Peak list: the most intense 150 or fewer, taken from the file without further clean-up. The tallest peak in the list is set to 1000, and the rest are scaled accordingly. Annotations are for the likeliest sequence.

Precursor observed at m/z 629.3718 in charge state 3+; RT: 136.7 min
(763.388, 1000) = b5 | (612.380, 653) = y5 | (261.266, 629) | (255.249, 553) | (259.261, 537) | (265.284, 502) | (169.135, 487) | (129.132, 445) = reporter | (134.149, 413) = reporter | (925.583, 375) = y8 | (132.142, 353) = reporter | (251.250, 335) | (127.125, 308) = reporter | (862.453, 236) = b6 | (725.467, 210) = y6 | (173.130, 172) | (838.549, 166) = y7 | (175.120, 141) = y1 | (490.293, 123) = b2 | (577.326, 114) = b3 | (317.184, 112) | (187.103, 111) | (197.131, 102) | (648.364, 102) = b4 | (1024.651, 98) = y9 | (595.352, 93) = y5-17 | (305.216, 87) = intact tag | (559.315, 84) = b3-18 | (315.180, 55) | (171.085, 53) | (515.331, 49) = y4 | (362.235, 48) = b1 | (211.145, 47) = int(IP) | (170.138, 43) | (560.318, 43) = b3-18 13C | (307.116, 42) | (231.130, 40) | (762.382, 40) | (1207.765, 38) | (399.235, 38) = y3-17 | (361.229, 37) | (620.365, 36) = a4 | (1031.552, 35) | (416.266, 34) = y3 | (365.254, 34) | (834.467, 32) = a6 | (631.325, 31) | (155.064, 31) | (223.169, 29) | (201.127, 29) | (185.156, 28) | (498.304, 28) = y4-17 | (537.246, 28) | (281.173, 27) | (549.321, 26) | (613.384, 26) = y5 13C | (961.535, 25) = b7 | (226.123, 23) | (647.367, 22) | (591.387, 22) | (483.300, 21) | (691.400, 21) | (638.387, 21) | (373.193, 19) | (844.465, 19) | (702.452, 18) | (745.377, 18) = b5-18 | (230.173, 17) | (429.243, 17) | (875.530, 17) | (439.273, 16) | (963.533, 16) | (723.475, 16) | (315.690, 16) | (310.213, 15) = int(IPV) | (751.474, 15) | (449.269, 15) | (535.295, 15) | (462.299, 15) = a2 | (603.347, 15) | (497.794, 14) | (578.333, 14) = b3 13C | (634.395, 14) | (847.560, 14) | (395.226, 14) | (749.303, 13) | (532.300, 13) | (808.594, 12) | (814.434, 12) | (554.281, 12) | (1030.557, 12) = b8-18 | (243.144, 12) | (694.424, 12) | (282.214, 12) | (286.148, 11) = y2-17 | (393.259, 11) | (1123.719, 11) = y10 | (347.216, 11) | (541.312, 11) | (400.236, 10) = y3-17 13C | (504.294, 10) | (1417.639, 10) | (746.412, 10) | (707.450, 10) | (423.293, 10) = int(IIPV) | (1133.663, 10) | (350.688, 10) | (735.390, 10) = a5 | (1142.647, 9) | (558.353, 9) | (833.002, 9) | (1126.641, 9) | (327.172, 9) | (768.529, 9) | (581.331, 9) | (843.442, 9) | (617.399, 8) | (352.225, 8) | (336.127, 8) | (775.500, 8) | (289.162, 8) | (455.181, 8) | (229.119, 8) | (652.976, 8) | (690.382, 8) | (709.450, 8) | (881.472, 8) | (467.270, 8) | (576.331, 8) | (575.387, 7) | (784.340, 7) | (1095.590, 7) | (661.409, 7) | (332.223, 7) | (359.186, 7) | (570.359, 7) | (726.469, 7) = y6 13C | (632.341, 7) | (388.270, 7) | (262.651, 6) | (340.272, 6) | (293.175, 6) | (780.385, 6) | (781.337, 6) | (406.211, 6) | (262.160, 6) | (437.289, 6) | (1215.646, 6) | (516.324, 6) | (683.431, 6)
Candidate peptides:
1. [TMTpro]-GQSADVVSIIPVLQR: secure, 99%
PTMs: a TMTpro tag on the N-terminus
Molecular formula: C77[13C]7H145N21[15N]2O25
Theoretical neutral mass: 1885.0958 Da
Mass error: -1.2 ppm
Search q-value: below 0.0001
Measured neutral mass: 1885.094 Da

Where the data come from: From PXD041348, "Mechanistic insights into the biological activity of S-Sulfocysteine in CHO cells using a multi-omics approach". Species of origin: Cricetulus griseus. Sample conditions: run type: fraction series; strain: CHO-K1 GS; material: cells; extract: tryptic peptides, high pH reversed-phase fraction; fraction: fraction 3. The enzyme used for digestion was trypsin. Instrument for these spectra: timsTOF Pro.